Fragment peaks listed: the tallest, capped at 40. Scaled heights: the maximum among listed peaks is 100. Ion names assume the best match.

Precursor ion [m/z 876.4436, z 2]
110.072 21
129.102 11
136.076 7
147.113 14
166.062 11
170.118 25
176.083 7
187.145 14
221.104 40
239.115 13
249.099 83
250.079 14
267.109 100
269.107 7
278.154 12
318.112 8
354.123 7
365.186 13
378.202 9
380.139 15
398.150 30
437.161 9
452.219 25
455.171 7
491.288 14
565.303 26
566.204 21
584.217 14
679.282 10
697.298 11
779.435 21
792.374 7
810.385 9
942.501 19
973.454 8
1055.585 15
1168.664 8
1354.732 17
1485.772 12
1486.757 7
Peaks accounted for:
ion	m/z
y1+	147.113
y2+	278.154
y3+	365.186
y4+	452.219
y5+	565.303
y6+	779.435
y7+	942.501
y8+	1055.585
y9+	1168.664
y11+	1354.732
y12+	1485.772
b2+	267.109
b3+	398.150
b4+	455.171
b5+	584.217
b6+	697.298
b7+	810.385
b8+	973.454
y1-H2O+	129.102
b2-H2O+	249.099
b3-H2O+	380.139
b4-H2O+	437.161
b5-H2O+	566.204
b6-H2O+	679.282
b7-H2O+	792.374
a2+	239.115
int(HM)	269.107
int(MGE)	318.112
int(YK[+86.0368])	378.202
int(LYK[+86.0368])	491.288
imm H	110.072
imm Y	136.076
Top candidate: EHMGEILYK[+86.0368]LSSMK (prob. 90%)
Explained intensity: 83%
Bond coverage: 12 of 13
Protein match: V-type proton ATPase catalytic subunit A (Atp6v1a, P50516)
Residues: 572-585
Taxon: Mus musculus
Neutral mass: 1750.873 Da

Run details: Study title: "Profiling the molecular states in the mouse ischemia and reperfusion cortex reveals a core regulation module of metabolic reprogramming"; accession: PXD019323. Species: Mus musculus. Digestion of the proteins employed trypsin. Fragmentation by HCD; spectra measured on Q Exactive Plus.